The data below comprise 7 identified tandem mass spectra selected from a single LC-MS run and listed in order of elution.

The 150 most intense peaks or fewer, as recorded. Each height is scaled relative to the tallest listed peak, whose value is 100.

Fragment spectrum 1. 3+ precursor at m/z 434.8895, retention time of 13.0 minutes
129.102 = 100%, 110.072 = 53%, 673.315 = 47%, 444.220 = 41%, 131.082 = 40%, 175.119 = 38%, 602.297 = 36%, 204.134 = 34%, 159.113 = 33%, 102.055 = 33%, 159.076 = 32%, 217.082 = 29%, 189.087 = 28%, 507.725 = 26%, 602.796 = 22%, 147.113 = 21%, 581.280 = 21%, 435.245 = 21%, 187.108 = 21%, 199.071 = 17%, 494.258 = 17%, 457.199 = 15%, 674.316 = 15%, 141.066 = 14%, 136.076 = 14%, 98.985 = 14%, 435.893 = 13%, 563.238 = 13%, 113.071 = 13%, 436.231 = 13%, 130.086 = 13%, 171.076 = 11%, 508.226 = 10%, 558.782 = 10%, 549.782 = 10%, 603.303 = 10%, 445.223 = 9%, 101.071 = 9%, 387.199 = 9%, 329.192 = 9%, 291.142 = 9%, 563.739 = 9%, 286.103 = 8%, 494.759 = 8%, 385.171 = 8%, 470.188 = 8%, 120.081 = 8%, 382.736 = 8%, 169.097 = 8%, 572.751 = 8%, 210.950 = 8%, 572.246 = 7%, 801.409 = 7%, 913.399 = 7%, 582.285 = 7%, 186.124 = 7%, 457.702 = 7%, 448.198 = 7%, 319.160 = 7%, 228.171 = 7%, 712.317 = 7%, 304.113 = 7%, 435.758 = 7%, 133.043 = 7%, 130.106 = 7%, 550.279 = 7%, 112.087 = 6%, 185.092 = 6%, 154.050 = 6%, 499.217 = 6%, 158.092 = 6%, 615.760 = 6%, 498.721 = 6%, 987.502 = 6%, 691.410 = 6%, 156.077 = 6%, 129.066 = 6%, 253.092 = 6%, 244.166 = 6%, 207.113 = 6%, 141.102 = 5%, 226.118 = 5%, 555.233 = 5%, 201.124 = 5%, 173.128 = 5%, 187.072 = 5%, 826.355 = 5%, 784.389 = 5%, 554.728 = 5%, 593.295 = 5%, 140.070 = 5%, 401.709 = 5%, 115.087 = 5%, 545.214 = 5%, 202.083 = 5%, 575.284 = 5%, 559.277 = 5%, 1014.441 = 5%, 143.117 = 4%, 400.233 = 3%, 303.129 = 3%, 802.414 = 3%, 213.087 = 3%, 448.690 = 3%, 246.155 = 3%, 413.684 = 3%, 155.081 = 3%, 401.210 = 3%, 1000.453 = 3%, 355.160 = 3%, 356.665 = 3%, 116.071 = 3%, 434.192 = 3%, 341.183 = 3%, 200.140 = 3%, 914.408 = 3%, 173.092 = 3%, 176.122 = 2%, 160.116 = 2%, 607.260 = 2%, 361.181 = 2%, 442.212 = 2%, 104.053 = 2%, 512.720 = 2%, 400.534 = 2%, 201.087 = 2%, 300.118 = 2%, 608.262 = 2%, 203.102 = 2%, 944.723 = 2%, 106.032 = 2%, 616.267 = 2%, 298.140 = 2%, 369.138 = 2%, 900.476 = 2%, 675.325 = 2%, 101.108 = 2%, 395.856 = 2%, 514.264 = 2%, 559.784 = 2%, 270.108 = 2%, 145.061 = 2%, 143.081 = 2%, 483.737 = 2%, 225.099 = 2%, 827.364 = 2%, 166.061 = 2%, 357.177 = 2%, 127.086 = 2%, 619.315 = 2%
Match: VSESVKPQEDGK, very strong, 99%
Modifications: none
Labelled peaks: y1-18 (129.102); y6 (673.315); y11(2+) (602.297); y2 (204.134); a2 (159.113); E immonium (102.055); y11(2+) isotope (602.796); y1 (147.113); b2 (187.108); y9(2+) (494.258); y6 isotope (674.316); y1-17 (130.086); y10(2+) (558.782); y11(2+) 2nd isotope (603.303); Q immonium (101.071); int SES-18 (286.103); y9(2+) isotope (494.759); b4-18 (385.171); int PQED (470.188); b2-18 (169.097); y7 (801.409); y2-18 (186.124); y4 (448.198); y3 (319.160); int SES (304.113); y1-18 isotope (130.106); y9 (987.502); y7-17 (784.389); y11-18(2+) (593.295); y7 isotope (802.414); y7(2+) (401.210); int PQE (355.160); a2 isotope (160.116); b3-18 (298.140); y8 (900.476); y6 2nd isotope (675.325); K immonium (101.108)

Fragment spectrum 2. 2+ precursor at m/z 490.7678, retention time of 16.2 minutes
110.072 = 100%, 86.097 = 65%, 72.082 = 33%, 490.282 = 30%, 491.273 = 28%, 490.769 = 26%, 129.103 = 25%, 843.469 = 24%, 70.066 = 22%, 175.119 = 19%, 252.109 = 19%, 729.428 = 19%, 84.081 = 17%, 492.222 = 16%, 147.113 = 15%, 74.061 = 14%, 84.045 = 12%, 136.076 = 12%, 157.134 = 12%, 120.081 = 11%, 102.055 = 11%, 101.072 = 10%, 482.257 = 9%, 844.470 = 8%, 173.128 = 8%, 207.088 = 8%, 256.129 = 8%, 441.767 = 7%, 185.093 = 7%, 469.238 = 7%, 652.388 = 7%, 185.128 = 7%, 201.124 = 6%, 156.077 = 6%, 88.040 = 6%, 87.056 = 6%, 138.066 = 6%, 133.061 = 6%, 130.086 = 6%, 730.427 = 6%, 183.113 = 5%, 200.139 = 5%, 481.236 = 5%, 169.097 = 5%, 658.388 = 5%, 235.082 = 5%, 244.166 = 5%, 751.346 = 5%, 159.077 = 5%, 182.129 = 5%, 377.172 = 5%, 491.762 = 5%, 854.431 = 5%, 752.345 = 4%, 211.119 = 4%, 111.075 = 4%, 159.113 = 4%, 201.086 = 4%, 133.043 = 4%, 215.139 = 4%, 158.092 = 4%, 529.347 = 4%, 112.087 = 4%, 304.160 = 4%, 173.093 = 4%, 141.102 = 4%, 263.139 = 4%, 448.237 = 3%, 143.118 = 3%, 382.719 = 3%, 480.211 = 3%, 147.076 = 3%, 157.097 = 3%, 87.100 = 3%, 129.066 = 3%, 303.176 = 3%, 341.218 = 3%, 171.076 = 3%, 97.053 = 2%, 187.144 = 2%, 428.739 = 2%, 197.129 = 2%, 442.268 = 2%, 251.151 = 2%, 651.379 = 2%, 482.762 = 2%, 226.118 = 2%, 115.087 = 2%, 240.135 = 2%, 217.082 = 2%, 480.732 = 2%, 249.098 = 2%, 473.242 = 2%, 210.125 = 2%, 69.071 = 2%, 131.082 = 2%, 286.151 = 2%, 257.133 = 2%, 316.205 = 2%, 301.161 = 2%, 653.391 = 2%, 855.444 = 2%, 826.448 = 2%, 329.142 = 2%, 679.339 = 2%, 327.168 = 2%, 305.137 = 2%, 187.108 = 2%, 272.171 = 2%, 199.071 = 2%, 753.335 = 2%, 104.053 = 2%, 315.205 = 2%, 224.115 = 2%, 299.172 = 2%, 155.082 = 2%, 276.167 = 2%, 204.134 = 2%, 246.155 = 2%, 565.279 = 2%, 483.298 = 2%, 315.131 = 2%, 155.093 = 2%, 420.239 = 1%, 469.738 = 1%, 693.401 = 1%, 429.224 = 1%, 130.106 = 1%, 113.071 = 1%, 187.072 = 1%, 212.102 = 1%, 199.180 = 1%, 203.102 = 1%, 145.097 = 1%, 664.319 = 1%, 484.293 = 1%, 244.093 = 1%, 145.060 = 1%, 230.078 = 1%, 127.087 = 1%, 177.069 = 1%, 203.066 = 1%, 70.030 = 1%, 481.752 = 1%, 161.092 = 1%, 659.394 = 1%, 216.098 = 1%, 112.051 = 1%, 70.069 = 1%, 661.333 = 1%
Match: HNAEILQR, very strong, 99%
Modifications: none
Labelled peaks: H immonium (110.072); L/I immonium (86.097); prec(2+) isotope (491.273); prec(2+) (490.769); y7 (843.469); y1 (175.119); b2 (252.109); y6 (729.428); E-18 immonium (84.045); E immonium (102.055); Q immonium (101.072); prec-17(2+) (482.257); y7 isotope (844.470); N immonium (87.056); y6 isotope (730.427); y5 (658.388); b2-17 (235.082); H immonium isotope (111.075); y1-17 (158.092); y4 (529.347); R-17 immonium (112.087); L/I immonium isotope (87.100); y2 (303.176); prec-17(2+) isotope (482.762); y2-17 (286.151); y7-17 (826.448); b3-18 (305.137); a2 (224.115); b5 (565.279); int NAE (315.131); y5 isotope (659.394); b6-17 (661.333)
Probably co-isolated: SPAAPAPAPAK, charge 2, m/z 489.27; its peaks: y1 (147.113); b2 (185.093); b3 (256.129); y3 (315.205); b4 (327.168); y7 (651.379)

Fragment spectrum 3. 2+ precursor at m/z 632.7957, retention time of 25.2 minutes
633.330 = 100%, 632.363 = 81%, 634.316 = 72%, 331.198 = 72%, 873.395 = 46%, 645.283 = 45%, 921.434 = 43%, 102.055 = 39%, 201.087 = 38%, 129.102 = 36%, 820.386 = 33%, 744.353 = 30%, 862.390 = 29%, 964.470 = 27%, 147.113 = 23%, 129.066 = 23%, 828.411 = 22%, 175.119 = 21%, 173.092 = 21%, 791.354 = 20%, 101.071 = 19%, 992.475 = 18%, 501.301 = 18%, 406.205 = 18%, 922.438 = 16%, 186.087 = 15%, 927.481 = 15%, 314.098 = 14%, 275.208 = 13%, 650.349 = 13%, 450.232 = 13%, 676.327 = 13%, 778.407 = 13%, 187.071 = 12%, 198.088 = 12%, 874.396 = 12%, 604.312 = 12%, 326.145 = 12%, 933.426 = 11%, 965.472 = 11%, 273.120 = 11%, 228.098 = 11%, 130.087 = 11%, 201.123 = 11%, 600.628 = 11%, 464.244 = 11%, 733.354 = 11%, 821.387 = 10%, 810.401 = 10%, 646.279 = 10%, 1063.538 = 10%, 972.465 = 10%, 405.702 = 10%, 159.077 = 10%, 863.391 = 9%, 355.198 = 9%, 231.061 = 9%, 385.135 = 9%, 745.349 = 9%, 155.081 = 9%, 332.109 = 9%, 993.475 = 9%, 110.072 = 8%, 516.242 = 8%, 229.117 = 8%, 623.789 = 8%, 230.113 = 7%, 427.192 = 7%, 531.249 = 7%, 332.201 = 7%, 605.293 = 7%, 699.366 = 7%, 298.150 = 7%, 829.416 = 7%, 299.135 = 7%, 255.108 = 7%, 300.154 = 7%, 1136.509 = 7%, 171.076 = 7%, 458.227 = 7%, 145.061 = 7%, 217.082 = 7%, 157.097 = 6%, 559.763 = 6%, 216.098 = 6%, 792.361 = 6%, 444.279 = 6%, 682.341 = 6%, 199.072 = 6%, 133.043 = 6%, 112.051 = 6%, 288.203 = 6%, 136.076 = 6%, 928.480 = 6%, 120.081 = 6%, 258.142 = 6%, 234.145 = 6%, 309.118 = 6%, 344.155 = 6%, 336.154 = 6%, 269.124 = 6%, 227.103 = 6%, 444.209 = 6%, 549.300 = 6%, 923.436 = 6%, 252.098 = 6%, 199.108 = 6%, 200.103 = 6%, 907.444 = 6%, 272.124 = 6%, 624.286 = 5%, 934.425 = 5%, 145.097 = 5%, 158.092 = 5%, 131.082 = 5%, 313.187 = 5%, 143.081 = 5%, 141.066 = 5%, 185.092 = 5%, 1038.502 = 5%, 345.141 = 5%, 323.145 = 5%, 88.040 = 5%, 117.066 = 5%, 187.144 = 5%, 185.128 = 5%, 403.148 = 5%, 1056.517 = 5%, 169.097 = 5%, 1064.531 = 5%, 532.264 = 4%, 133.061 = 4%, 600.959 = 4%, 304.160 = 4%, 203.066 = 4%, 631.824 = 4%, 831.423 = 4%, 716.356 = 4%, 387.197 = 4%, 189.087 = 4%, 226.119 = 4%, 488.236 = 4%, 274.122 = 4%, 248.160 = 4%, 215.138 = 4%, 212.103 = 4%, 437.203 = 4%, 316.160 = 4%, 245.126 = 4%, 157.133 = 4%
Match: GAGSATSEC[Carbamidomethyl]LPSK, very strong, 99%
Modifications: carbamidomethylation on C9
Labelled peaks: y3 (331.198); y8 (921.434); E immonium (102.055); y1-18 (129.102); y7 (820.386); y1 (147.113); b2 (129.066); a2 (101.071); y9 (992.475); y8 isotope (922.438); b3 (186.087); int AGS-18 (198.088); y5 (604.312); b5-18 (326.145); b4 (273.120); y1-17 (130.087); y6 (733.354); y7 isotope (821.387); y9 isotope (993.475); prec-18(2+) (623.789); b6-18 (427.192); y10-18(2+) (531.249); y3 isotope (332.201); b4-18 (255.108); y11-18(2+) (559.763); int AGS (216.098); y4 (444.279); C(cam) immonium (133.043); y2 (234.145); b5 (344.155); y8 2nd isotope (923.436); prec-18(2+) isotope (624.286); a3 (158.092); y3-18 (313.187); b4 isotope (274.122); a5 (316.160); a4 (245.126)

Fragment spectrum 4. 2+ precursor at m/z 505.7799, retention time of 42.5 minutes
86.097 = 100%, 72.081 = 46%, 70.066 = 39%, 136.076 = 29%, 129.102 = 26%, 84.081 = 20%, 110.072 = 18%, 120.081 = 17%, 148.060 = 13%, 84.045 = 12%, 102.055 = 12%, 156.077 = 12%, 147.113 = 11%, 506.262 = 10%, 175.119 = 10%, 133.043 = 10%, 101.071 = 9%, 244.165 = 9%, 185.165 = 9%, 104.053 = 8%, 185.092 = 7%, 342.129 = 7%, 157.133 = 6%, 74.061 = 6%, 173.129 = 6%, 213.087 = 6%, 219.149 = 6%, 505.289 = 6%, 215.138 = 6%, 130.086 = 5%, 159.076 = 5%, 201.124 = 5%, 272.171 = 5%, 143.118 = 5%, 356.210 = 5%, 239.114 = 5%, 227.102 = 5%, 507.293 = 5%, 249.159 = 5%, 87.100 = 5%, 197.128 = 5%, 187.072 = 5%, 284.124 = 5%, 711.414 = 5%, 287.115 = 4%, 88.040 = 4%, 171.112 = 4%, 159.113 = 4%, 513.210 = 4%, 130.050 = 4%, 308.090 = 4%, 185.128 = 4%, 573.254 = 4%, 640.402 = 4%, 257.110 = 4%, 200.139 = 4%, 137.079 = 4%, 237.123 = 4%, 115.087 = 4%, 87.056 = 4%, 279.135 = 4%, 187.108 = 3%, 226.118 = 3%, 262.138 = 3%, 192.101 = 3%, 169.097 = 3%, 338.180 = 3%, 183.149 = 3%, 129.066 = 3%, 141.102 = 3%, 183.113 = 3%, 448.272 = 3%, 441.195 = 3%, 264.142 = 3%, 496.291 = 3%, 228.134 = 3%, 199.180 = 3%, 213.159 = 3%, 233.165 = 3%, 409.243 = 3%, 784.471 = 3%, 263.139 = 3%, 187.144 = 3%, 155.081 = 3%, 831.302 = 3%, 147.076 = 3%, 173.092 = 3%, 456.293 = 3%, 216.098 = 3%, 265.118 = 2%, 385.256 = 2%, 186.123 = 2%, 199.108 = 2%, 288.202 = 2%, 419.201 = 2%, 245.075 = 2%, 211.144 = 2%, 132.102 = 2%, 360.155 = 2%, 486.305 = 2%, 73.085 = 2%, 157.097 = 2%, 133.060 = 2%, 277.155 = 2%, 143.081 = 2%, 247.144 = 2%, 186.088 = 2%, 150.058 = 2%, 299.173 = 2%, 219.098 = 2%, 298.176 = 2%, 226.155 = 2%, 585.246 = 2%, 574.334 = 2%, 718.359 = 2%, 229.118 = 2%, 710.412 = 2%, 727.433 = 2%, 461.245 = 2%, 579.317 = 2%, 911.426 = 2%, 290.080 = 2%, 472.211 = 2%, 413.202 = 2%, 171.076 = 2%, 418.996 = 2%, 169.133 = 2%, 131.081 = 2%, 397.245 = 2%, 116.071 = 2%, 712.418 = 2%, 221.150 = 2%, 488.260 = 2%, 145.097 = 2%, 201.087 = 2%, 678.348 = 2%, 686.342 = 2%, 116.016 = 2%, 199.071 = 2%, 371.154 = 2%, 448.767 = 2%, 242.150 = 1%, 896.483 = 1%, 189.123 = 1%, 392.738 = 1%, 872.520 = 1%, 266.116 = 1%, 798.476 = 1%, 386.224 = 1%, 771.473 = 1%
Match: DPASPSLVPK, very strong, 98%
Modifications: none
Labelled peaks: L/I immonium (86.097); V immonium (72.081); P immonium (70.066); y1-18 (129.102); K-17 immonium (84.081); y1 (147.113); y2 (244.165); a2 (185.092); b2 (213.087); y1-17 (130.086); L/I immonium isotope (87.100); b3 (284.124); a1 (88.040); y6 (640.402); V immonium isotope (73.085); int PSL (298.176); y2-18 (226.155); y7-17 (710.412); y7 (727.433); int PSLV (397.245); b4 (371.154); b3-18 (266.116); y8 (798.476)

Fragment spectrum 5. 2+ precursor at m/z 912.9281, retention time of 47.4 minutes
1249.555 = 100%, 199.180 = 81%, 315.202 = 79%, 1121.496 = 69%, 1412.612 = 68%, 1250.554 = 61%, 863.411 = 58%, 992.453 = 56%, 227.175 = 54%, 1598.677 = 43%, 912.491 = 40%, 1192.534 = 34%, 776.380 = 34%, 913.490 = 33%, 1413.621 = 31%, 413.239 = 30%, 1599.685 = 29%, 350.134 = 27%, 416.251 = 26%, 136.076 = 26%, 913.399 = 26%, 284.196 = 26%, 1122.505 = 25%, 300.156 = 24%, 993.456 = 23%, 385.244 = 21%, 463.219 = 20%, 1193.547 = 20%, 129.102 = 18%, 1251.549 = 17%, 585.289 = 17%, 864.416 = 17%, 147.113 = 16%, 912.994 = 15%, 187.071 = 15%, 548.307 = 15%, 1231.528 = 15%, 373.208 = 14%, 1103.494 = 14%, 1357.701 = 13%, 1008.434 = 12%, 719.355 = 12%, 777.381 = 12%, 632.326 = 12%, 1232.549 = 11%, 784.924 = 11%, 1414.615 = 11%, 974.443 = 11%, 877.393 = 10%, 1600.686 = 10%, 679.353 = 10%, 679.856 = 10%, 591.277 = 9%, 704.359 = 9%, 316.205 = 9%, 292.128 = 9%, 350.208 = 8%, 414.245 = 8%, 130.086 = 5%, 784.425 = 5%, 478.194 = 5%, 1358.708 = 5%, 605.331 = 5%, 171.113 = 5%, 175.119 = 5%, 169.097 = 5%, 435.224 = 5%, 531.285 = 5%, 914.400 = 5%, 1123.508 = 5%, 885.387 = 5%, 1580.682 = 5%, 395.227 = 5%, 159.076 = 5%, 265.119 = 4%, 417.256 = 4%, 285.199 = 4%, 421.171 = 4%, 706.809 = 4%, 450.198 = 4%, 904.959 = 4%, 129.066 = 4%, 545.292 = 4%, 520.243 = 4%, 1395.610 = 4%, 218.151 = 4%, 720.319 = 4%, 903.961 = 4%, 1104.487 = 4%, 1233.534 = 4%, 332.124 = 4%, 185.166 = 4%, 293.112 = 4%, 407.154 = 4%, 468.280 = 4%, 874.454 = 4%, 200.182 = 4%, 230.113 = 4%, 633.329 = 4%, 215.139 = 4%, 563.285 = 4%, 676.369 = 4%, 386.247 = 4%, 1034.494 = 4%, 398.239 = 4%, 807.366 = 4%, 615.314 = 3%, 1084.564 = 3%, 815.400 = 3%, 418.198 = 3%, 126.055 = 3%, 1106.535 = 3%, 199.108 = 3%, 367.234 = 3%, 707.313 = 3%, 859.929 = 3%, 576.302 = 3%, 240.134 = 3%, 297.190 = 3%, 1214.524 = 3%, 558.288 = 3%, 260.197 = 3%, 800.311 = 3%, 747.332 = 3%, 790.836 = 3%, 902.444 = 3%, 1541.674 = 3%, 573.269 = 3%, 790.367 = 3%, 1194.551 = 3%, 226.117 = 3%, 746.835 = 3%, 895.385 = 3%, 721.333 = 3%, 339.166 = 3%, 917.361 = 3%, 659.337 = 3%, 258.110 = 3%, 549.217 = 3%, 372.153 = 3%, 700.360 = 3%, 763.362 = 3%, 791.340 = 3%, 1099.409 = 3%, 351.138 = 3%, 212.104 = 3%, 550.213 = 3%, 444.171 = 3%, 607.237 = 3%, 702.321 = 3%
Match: LLGEYGAEESGSSETPAK, very strong, 99%
Modifications: none
Labelled peaks: y13 (1249.555); a2 (199.180); y3 (315.202); y11 (1121.496); y14 (1412.612); y13 isotope (1250.554); y9 (863.411); y10 (992.453); b2 (227.175); y16 (1598.677); y12 (1192.534); y8 (776.380); y14 isotope (1413.621); b4 (413.239); y16 isotope (1599.685); int GEY (350.134); y4 (416.251); Y immonium (136.076); b3 (284.196); y11 isotope (1122.505); int LGE (300.156); y10 isotope (993.456); a4 (385.244); int LGEY (463.219); y12 isotope (1193.547); y1-18 (129.102); y13 2nd isotope (1251.549); y9 isotope (864.416); y1 (147.113); int GE (187.071); a5 (548.307); y11-18 (1103.494); y7 (719.355); y8 isotope (777.381); y6 (632.326); y14 2nd isotope (1414.615); y10-18 (974.443); y16 2nd isotope (1600.686); b7 (704.359); y3 isotope (316.205); int YGA (292.128); b4 isotope (414.245); y1-17 (130.086); int LG (171.113); int PA (169.097); y11 2nd isotope (1123.508); y16-18 (1580.682); b4-18 (395.227); int GE-28 (159.076); int EY-28 (265.119); y4 isotope (417.256); b3 isotope (285.199); int EYGA (421.171); y14(2+) (706.809); int GA (129.066); y5 (545.292); y2 (218.151); y11-18 isotope (1104.487); int GEY-18 (332.124); int EY (293.112); int GEYG (407.154); a2 isotope (200.182); y6 isotope (633.329); a7 (676.369); a4 isotope (386.247); y4-18 (398.239); b6-18 (615.314); b8-18 (815.400); int TP (199.108); y14(2+) isotope (707.313); b5 (576.302); y3-18 (297.190); b5-18 (558.288); y16-18(2+) (790.836); y15 (1541.674); y12 2nd isotope (1194.551); int GAE (258.110); y16-18(2+) isotope (791.340); int GEY isotope (351.138)

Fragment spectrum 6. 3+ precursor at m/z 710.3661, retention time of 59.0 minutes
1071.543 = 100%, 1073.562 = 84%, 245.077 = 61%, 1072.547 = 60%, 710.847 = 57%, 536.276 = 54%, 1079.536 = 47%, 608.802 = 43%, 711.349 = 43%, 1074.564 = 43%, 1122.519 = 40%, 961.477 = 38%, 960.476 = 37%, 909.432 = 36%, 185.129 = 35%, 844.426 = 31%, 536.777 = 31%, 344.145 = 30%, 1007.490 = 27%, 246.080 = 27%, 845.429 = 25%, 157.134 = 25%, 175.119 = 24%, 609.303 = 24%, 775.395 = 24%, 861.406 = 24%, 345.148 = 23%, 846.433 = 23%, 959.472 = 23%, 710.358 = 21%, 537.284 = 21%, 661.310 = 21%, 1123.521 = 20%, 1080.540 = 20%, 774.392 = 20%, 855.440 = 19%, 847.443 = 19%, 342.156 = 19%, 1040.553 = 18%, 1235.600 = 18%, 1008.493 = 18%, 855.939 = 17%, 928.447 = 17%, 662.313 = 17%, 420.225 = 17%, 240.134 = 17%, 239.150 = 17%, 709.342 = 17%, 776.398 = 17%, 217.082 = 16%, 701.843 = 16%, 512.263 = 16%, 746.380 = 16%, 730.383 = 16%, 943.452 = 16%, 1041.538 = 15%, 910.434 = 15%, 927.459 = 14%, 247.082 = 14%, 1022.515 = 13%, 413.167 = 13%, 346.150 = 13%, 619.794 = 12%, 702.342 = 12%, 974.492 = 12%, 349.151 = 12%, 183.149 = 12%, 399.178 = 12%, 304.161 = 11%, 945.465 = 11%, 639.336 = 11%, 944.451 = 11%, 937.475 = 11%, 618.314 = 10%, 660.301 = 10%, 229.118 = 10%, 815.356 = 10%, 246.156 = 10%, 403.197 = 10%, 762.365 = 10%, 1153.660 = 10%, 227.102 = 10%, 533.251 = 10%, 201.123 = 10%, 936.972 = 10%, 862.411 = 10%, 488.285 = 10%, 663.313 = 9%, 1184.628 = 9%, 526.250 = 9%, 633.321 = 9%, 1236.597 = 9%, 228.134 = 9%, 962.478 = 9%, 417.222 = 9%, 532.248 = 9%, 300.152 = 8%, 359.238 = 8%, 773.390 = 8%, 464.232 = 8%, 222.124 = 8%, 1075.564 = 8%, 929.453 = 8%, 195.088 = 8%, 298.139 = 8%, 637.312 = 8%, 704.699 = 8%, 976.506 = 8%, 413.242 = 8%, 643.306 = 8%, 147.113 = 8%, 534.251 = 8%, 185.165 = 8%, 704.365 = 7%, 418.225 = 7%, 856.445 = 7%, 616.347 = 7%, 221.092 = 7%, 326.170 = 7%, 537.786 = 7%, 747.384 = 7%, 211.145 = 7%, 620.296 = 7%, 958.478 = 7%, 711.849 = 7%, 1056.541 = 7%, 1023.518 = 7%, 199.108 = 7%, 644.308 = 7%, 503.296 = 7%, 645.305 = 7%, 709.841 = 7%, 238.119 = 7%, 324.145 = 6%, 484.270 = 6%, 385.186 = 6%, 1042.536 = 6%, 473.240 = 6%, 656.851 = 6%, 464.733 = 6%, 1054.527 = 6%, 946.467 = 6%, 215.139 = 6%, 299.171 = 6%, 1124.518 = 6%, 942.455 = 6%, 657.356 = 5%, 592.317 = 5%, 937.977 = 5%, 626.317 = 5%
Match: QKYPEADLLPLDQDEARK, very strong, 99%
Modifications: none
Labelled peaks: y9 (1071.543); y9 isotope (1072.547); y9(2+) (536.276); y9(2+) isotope (536.777); y7 (861.406); y9(2+) 2nd isotope (537.284); y15(2+) (855.440); y15(2+) isotope (855.939); b8-17 (928.447); b3 (420.225); b2-17 (240.134); b2-18 (239.150); y6 (746.380); b8-18 (927.459); int PEAD (413.167); y8 (974.492); b8 (945.465); int PEADLL (639.336); y16(2+) isotope (937.475); b7-17 (815.356); b3-17 (403.197); y16(2+) (936.972); y7 isotope (862.411); y10 (1184.628); int PEADL (526.250); b8-18(2+) (464.232); b8-17 isotope (929.453); int PEA (298.139); prec-18(3+) isotope (704.699); int ADLL (413.242); y1 (147.113); prec-18(3+) (704.365); y15(2+) 2nd isotope (856.445); int PLD (326.170); y9(2+) 3rd isotope (537.786); y6 isotope (747.384); y4 (503.296); b8(2+) (473.240); b8-18(2+) isotope (464.733); y9-17 (1054.527); b8 isotope (946.467); y16(2+) 2nd isotope (937.977)
Probably co-isolated: FGHGIFETVEER, charge 2, m/z 710.85; its peaks: y1 (175.119); y2 (304.161); b3 (342.156); b4 (399.178); b5 (512.263); y5 (633.321); y6 (762.365); y7 (909.432); y8 (1022.515); y9 (1079.536)

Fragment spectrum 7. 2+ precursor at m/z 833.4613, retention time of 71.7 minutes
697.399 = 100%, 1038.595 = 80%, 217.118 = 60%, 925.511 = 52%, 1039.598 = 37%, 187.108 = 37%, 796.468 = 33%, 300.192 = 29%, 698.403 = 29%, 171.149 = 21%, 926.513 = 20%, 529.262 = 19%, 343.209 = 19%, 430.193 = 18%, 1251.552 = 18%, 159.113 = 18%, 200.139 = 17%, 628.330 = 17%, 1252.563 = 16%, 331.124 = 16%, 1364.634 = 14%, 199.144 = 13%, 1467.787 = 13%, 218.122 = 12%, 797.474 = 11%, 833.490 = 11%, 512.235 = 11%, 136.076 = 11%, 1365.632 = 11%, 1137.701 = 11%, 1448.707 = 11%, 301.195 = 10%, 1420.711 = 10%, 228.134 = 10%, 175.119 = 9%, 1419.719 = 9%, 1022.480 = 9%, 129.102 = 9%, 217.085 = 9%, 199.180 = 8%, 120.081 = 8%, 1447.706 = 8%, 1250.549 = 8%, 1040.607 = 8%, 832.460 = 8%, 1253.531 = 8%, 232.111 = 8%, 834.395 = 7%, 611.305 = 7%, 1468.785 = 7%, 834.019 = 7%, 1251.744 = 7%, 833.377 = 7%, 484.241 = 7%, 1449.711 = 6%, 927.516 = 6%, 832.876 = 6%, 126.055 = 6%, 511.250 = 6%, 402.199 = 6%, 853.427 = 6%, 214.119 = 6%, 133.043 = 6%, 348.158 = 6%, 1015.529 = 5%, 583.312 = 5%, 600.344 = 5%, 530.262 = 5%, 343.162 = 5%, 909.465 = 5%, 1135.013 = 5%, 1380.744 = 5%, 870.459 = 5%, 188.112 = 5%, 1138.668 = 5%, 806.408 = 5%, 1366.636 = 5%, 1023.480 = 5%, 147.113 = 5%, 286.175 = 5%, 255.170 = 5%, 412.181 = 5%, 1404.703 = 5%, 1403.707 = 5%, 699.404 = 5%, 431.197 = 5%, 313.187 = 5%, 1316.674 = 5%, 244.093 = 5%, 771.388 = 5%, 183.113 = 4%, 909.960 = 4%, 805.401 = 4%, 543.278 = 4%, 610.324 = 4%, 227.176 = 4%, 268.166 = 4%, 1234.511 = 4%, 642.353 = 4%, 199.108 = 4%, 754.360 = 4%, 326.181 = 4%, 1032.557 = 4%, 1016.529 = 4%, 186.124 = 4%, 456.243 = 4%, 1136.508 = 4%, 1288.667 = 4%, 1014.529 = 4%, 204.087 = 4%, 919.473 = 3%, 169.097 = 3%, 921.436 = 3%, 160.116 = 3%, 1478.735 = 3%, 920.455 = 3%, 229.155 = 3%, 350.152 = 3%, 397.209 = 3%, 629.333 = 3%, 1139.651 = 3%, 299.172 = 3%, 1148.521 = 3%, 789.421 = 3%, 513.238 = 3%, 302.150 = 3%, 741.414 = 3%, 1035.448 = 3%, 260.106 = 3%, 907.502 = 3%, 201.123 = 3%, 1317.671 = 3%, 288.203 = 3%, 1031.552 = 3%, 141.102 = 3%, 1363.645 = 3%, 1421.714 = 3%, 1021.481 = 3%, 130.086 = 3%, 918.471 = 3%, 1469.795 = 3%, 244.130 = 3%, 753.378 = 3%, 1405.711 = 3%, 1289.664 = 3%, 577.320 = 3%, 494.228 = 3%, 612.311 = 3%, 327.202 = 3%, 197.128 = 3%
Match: VVSENVIEVPSGLPAR, very strong, 99%
Modifications: none
Labelled peaks: y7 (697.399); y10 (1038.595); y9 (925.511); y10 isotope (1039.598); int VS (187.108); y8 (796.468); y7 isotope (698.403); a2 (171.149); y9 isotope (926.513); b5 (529.262); y3 (343.209); int VSEN (430.193); int VS-28 (159.113); b6 (628.330); int SEN (331.124); b2 (199.144); y14 (1467.787); y8 isotope (797.474); b5-17 (512.235); y1 (175.119); y10 2nd isotope (1040.607); b6-17 (611.305); y14 isotope (1468.785); y9 2nd isotope (927.516); b5-18 (511.250); b8-17 (853.427); int NV (214.119); y6 (600.344); b5 isotope (530.262); int ENV (343.162); y13 (1380.744); b8 (870.459); int VS isotope (188.112); b3 (286.175); y7 2nd isotope (699.404); int VSEN isotope (431.197); int EN (244.093); b6-18 (610.324); b3-18 (268.166); y3-17 (326.181); int NV-28 (186.124); int ENVI (456.243); int PA (169.097); int VS-28 isotope (160.116); b4-18 (397.209); b6 isotope (629.333); b5-17 isotope (513.238); b7 (741.414); y9-18 (907.502); int PA-28 (141.102); y14 2nd isotope (1469.795); b6-17 isotope (612.311); int NVI (327.202); int VP (197.128)

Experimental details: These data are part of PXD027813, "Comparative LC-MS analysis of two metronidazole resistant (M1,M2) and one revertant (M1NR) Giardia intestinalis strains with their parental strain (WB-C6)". The sample under study is from Giardia lamblia ATCC 50803. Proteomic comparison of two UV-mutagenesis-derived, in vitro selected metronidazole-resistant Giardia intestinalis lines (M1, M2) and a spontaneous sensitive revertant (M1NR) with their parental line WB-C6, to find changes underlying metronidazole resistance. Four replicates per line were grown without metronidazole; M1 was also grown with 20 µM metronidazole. The sample: material: trophozoite cells; medium: TYI-S-33; strain: WB-C6; genotype: parental, metronidazole sensitive. For digestion, trypsin was used. Instrument: Q Exactive Plus; fragmentation: HCD.